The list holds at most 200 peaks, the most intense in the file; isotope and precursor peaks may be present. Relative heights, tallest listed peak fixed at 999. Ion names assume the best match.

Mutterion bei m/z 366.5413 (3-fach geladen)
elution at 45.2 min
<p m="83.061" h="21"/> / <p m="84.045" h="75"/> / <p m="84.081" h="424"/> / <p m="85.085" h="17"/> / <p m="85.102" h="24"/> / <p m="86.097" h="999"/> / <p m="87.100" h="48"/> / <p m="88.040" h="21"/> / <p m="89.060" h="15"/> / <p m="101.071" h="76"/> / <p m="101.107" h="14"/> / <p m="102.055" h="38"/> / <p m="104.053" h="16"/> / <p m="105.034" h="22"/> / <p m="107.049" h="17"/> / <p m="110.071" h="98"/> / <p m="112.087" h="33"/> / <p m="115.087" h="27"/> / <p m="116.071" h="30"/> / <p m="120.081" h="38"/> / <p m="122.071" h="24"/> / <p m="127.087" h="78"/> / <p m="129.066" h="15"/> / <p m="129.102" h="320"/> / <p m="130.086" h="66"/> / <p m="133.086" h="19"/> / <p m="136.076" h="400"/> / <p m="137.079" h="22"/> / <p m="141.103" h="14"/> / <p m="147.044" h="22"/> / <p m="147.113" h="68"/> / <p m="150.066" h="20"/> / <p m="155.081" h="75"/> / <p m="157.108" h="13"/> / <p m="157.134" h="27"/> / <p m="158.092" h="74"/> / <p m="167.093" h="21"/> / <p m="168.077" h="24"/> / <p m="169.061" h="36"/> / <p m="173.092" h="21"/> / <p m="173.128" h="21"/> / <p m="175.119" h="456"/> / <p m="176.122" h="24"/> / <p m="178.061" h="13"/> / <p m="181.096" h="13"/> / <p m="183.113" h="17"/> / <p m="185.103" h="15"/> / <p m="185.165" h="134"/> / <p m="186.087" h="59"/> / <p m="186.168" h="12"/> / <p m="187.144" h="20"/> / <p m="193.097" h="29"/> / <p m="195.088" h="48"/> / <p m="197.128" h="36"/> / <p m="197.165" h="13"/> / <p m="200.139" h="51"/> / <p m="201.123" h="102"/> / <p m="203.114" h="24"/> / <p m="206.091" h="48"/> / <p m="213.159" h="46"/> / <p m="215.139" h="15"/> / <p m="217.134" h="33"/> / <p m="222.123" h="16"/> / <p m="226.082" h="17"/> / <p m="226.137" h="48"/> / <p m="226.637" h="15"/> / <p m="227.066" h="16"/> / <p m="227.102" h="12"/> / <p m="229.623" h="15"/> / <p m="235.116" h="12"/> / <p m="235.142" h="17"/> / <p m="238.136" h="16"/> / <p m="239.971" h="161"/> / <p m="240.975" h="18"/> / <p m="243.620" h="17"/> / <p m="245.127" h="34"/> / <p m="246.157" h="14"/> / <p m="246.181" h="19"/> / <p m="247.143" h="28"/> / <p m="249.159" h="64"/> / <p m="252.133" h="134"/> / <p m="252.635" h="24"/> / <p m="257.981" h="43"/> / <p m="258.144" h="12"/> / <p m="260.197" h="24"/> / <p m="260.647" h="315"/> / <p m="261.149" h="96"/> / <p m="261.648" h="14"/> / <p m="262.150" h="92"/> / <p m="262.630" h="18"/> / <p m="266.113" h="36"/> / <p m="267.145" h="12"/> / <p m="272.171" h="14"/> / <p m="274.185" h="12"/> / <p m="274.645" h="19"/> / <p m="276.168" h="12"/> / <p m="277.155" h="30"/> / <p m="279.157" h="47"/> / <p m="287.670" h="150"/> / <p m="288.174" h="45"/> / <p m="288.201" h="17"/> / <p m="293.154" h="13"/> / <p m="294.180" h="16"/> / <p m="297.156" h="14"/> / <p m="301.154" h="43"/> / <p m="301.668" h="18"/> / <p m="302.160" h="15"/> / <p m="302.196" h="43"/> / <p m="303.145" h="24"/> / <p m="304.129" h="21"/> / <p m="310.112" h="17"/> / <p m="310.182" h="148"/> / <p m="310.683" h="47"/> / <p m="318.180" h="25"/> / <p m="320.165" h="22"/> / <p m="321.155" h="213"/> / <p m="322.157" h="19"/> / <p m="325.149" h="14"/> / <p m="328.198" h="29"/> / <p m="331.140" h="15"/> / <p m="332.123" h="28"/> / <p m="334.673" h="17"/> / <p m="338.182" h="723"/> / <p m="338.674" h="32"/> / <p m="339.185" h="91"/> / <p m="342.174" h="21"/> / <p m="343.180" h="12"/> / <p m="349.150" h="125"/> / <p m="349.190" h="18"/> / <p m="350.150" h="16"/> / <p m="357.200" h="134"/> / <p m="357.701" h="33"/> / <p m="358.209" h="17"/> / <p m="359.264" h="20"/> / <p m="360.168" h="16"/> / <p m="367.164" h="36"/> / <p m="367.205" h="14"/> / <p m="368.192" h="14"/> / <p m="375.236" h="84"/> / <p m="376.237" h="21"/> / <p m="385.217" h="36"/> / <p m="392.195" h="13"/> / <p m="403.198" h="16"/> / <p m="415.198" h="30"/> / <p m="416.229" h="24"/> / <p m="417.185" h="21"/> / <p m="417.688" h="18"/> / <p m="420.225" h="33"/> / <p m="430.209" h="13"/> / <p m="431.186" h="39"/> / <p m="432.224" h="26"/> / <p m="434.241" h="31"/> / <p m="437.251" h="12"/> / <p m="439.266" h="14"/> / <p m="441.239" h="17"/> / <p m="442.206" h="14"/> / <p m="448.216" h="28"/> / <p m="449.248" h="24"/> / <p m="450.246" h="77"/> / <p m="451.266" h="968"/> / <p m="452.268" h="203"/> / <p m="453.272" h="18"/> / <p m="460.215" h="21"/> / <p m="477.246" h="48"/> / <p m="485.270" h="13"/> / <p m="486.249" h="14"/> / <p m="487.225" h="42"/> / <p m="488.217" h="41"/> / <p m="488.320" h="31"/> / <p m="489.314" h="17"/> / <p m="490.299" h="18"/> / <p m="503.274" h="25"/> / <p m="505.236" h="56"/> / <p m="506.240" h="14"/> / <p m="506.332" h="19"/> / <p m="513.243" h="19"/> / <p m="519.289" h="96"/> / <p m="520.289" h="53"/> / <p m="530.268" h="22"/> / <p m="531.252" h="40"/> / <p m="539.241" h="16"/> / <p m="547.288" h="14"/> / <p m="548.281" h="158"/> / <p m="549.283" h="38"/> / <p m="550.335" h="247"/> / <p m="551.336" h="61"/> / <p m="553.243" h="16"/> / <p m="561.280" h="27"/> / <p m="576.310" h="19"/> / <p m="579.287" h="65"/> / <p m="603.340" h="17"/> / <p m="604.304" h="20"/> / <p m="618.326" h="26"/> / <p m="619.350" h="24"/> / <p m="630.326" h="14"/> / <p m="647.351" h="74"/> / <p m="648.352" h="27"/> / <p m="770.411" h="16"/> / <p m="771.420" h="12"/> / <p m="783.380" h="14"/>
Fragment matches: 175.119 = y1, 338.182 = y2, 451.266 = y3, 226.137 = y3++, 550.335 = y4, 357.200 = y5++, 770.411 = y6, 200.139 = b2, 328.198 = b3, 385.217 = b4, 548.281 = b5, 274.645 = b5++, 647.351 = b6, 157.108 = y1-H2O, 158.092 = y1-NH3, 321.155 = y2-NH3, 434.241 = y3-NH3, 183.113 = b2-NH3, 368.192 = b4-NH3, 530.268 = b5-H2O, 531.252 = b5-NH3, 630.326 = b6-NH3, 520.289 = a5, 185.165 = VI-CO internal, 186.087 = QG internal, 213.159 = VI internal, 249.159 = IY-CO internal, 277.155 = IY internal, 349.150 = QGY internal, 448.216 = QGYV internal, 477.246 = KQGY internal, 84.045 = imm Q-NH3, 84.081 = imm K-NH3, 86.097 = imm L/I, 101.071 = imm Q, 101.107 = imm K, 112.087 = imm R-NH3, 136.076 = imm Y, 85.085 = imm K-NH3 isotope, 87.100 = imm L/I isotope, 137.079 = imm Y isotope, 176.122 = y1 isotope, 186.168 = VI-CO internal isotope, 226.637 = y3++ isotope, 322.157 = y2-NH3 isotope, 339.185 = y2 isotope, 357.701 = y5++ isotope, 452.268 = y3 isotope, 453.272 = y3 2nd isotope, 549.283 = b5 isotope, 551.336 = y4 isotope, 648.352 = b6 isotope, 771.420 = y6 isotope
Best match: AKQGYVIYR
Confidence: 0.99
Modified residues: none
Chemical formula: C51H80N14O13
Bonds covered: 7 of 8
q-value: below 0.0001
Protein: Large ribosomal subunit protein eL15 (RPL15, P61313)
Protein positions: 55-63
Precursor neutral mass: 1096.602 Da
Order taken from the database: A1-K2

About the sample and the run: Organisms in this study: Homo sapiens and Mus musculus. Proteins were proteolysed with trypsin. Acquisition was done on Q Exactive.